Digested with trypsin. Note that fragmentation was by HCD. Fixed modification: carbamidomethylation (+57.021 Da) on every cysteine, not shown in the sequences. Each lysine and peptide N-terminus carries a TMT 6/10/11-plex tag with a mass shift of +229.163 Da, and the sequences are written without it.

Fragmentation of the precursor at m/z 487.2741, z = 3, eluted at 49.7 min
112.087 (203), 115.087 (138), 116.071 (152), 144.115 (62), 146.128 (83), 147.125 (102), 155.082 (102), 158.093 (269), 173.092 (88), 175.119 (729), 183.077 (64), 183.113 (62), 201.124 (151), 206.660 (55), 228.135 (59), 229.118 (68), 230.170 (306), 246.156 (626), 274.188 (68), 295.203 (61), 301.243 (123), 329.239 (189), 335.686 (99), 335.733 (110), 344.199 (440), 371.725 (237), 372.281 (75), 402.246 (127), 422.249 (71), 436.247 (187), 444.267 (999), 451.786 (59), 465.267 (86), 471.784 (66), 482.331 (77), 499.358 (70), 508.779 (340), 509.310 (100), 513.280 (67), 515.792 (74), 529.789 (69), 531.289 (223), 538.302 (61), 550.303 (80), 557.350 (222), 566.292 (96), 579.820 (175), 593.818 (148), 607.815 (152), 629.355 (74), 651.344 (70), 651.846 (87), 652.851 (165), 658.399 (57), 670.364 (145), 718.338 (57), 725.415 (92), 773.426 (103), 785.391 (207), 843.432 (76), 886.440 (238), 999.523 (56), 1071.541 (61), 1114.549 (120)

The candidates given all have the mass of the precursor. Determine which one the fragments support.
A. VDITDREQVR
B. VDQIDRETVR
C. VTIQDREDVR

A.

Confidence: 0.99
What each peak is:
112.087: immonium R-NH3
158.093: y1-NH3
175.119: y1
201.124: int DI-CO
228.135: int QV
229.118: int DI
230.170: tag ion
274.188: y2
301.243: a1
329.239: b1
335.686: y5-NH3++
344.199: y5++
402.246: y3
444.267: b2
465.267: b6++
508.779: y8++
513.280: y4-H2O
529.789: b7++
531.289: y4
557.350: b3
566.292: y9++
593.818: b8++
658.399: b4
670.364: y5-NH3
773.426: b5
785.391: y6-NH3
886.440: y7-NH3
999.523: y8-NH3
1114.549: y9-NH3